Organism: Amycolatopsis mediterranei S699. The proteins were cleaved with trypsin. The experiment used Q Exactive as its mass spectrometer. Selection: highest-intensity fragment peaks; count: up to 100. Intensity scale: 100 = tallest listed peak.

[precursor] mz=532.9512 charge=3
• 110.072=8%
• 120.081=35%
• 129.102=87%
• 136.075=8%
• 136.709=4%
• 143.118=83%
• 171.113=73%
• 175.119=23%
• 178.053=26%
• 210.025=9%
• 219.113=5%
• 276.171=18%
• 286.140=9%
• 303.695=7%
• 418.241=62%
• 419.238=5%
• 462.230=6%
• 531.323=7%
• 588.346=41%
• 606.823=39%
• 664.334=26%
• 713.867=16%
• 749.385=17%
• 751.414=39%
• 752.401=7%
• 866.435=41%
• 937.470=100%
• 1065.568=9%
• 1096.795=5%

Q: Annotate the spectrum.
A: 937.470 y(9) | 143.118 a(2) | 171.113 b(2) | 418.241 y(4) | 866.435 y(8) | 588.346 y(6) | 751.414 y(7) | 606.823 y(11)++ | 120.081 imm F | 664.334 y(12)++ | 175.119 y(1) | 276.171 internal FK | 749.385 y(14)++ | 713.867 y(13)++ | 1065.568 y(10) | 286.140 internal AVD | 136.075 imm Y | 531.323 y(5) | 462.230 internal DFKA

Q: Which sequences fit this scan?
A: VAVDFKADYGIGSVR [confident]

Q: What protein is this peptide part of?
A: YncI copper-binding domain-containing protein (RAM_00475, A0A9R0NQ68), residues 64 to 78.

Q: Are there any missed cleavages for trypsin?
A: Total missed: 1 (after K6).